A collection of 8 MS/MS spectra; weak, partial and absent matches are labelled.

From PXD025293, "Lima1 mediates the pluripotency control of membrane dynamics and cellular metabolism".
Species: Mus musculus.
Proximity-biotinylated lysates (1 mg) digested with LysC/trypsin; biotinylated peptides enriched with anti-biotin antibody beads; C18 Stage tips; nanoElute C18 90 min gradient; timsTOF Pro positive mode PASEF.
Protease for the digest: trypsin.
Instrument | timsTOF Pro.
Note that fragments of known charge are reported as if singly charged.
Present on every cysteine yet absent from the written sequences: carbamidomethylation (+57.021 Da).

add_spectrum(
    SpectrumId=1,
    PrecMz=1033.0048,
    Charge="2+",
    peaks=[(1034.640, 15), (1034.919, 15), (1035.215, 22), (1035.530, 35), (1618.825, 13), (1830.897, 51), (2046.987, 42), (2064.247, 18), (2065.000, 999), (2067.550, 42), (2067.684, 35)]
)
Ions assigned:
  2065.000 precursor+
  1830.897 y16+
  1618.825 y14+
What it could be:
- FSPDGHLFQVEYAQEAVK, probability 60%

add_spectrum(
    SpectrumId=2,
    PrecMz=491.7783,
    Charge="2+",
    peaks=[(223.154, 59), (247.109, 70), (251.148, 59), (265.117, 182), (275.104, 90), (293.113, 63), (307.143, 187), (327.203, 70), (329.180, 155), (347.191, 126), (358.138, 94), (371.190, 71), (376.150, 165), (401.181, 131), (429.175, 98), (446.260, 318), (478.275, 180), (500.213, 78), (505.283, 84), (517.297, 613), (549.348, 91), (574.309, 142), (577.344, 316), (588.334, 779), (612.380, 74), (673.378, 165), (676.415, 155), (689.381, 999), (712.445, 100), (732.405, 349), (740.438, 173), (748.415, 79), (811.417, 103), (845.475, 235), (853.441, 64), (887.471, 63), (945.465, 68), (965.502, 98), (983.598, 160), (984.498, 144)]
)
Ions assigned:
  732.405 y6+
  577.344 b5+
  845.475 y7+
  307.143 y2+
  478.275 b4+
  676.415 b6+
  549.348 a5+
  505.283 y4+
  327.203 int. VQV
  251.148 b2+
  223.154 a2+
What it could be:
- HIVQVVCK, probability 98%
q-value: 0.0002

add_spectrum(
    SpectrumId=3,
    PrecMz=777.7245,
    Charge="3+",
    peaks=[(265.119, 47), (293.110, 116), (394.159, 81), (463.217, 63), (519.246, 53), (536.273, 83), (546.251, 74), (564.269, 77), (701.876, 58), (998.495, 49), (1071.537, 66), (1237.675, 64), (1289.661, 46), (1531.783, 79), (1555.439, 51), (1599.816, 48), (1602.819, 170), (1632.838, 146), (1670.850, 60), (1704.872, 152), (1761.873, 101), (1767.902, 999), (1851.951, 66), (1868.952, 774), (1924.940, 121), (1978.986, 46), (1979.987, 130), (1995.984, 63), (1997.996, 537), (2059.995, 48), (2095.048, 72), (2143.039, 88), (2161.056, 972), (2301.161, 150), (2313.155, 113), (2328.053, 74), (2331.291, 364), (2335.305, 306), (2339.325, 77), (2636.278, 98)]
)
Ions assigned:
  1767.902 y16+
  2161.056 y19+
  1868.952 y17+
  1997.996 y18+
  1979.987 y18-H2O+
  293.110 int. YE
  2143.039 y19-H2O+
  536.273 a5+
  394.159 int. YET
  564.269 b5+
  546.251 b5-H2O+
  2095.048 b19+
  463.217 b4+
  1670.850 y15+
  1599.816 y14+
  265.119 int. YE-CO
What it could be:
- GIYETPAGTILYHAHLDIEAF, probability 90%
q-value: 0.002

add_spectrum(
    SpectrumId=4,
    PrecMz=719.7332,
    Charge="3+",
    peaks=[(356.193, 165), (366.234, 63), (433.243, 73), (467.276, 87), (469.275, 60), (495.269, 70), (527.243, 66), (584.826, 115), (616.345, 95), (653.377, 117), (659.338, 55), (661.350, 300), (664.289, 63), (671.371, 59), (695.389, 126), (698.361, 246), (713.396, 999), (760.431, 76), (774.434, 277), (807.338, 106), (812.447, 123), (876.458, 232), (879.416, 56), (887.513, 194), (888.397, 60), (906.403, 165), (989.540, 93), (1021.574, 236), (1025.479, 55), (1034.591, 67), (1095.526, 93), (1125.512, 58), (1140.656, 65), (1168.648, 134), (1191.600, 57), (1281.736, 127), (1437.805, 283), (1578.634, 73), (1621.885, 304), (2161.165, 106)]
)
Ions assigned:
  713.396 y6+
  698.361 b7+
  1021.574 b10+
  876.458 y7+
  356.193 y3+
  1168.648 b11+
  1281.736 b12+
  695.389 y6-H2O+
  584.826 b11++
  616.345 y5+
  989.540 y8+
  495.269 y8++
  1140.656 a11+
  469.275 y4+
What it could be:
- SAFLAAHIPLFLYPFLHTV, probability 90%
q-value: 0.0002

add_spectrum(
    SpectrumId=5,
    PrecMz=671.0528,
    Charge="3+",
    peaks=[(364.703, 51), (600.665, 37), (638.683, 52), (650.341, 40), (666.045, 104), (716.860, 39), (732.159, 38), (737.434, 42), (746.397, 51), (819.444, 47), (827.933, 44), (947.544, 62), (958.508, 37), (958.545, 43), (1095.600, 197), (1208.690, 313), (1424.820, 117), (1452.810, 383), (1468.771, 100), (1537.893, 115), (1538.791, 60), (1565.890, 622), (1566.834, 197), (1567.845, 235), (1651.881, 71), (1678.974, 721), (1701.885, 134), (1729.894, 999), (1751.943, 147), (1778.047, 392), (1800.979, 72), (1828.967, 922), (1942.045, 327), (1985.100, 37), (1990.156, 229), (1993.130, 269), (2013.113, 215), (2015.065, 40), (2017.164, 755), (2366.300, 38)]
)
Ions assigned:
  1678.974 b15+
  1565.890 b14+
  1778.047 b16+
  1452.810 b13+
  1208.690 b11+
  1095.600 b10+
  1424.820 a13+
  1537.893 a14+
  746.397 b7+
  958.545 b9+
What it could be:
- RPPPPNSVIHLPFIIVNT, probability 70%

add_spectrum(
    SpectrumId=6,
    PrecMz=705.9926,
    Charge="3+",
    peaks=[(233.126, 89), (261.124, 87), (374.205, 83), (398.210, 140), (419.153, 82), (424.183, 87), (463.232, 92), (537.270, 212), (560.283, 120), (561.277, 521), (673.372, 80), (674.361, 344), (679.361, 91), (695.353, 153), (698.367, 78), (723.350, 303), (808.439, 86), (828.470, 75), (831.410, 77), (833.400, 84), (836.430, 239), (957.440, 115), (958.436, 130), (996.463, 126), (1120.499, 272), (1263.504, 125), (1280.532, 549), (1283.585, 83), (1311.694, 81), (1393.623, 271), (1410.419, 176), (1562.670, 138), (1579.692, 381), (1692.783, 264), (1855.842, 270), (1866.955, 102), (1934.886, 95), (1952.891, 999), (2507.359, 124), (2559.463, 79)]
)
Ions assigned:
  1952.891 y15+
  1280.532 y10+
  561.277 y4+
  1579.692 y12+
  674.361 y5+
  723.350 b5+
  1120.499 y9+
  1393.623 y11+
  1855.842 y14+
  1692.783 y13+
  836.430 b6+
  537.270 b4+
  695.353 a5+
  398.210 y3+
  1562.670 y12-NH3+
  958.436 y8+ iso1
  996.463 b7+
  1263.504 y10-NH3+
  560.283 int. PYLW
  957.440 y8+
  1934.886 y15-H2O+
  463.232 int. YLW
  233.126 a2+
  261.124 b2+
  424.183 b3+
  808.439 a6+
  833.400 int. PYLWLC
  374.205 int. PYL
  673.372 int. PYLWL
What it could be:
- YPYLWLCYN(-nh3)GEIYNHK, probability 70%

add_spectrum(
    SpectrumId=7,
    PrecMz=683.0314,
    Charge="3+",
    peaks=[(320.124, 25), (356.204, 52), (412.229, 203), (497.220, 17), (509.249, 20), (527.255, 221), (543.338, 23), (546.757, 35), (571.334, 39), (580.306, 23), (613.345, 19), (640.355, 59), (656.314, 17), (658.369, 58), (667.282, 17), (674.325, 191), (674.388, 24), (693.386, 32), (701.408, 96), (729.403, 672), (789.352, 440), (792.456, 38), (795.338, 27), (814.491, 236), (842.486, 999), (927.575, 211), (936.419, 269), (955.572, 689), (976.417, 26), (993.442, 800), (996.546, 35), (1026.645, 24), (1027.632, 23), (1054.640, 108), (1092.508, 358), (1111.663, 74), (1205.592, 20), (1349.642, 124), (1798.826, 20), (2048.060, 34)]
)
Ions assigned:
  842.486 b8+
  993.442 y9+
  955.572 b9+
  729.403 b7+
  789.352 y7+
  1092.508 y10+
  936.419 y8+
  814.491 a8+
  527.255 y5+
  927.575 a9+
  412.229 y4+
  674.325 y6+
  1054.640 b10+
  701.408 a7+
  1111.663 b11+
  640.355 b6-H2O+
  658.369 b6+
  356.204 b7-H2O++
  571.334 b5+
  546.757 y10++
  976.417 y9-NH3+
  320.124 int. GFD
  1026.645 a10+
  543.338 a5+
  1205.592 y11+
  509.249 y5-H2O+
  656.314 y6-H2O+
  497.220 y9++
What it could be:
- RPFGISALIVGFDFDGT(-h2o)PR, probability 85%
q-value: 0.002

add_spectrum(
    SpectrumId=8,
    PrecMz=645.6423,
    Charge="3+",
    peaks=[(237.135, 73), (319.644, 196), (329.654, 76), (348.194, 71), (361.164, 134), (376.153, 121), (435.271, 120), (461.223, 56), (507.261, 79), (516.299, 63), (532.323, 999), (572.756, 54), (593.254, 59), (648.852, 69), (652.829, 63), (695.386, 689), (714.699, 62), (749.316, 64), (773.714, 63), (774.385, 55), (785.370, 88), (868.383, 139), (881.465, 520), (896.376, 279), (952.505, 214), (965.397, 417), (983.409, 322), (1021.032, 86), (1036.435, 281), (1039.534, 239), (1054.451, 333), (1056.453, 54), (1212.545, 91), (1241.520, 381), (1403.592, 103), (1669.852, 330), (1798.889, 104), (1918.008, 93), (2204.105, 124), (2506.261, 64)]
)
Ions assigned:
  532.323 y4+
  695.386 y5+
  881.465 y6+
  965.397 b8-H2O+
  1054.451 b9+
  983.409 b8+
  1036.435 b9-H2O+
  896.376 b7+
  1039.534 y8+
  952.505 y7+
  868.383 a7+
  435.271 y3+
  1403.592 b11+
  237.135 b2+
  348.194 y5++
  749.316 b6+
  461.223 b4+
What it could be:
- HVSHCQFSAWYPLFR, probability 99%
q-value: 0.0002